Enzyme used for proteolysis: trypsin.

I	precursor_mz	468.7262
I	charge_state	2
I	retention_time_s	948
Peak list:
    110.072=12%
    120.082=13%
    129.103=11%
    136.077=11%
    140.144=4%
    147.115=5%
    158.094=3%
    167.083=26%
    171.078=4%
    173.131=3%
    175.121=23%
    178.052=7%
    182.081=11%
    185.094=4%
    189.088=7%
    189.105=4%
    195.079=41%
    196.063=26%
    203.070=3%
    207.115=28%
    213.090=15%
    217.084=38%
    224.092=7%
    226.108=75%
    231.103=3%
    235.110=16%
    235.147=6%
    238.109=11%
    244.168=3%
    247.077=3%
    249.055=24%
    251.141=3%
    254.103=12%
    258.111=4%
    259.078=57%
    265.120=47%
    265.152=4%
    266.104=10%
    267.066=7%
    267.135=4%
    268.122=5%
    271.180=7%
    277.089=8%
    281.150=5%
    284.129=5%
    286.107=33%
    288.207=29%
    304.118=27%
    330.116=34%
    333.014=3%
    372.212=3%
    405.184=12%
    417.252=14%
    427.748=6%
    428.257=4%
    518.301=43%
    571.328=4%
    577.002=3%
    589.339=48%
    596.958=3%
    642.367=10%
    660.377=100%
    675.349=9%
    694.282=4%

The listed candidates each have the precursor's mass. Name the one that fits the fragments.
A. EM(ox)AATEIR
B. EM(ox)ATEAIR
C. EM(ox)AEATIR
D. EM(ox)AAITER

Select A (EM(ox)AATEIR).

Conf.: 99%
Matched peaks: [(175.121, "y1"), (288.207, "y2"), (417.252, "y3"), (518.301, "y4"), (589.339, "y5"), (660.377, "y6"), (277.089, "b2"), (158.094, "y1-NH3"), (271.180, "y2-NH3"), (251.141, "y4-NH3++"), (571.328, "y5-H2O"), (642.367, "y6-H2O"), (213.090, "b2-CH4SO"), (259.078, "b2-H2O"), (284.129, "b3-CH4SO"), (330.116, "b3-H2O")]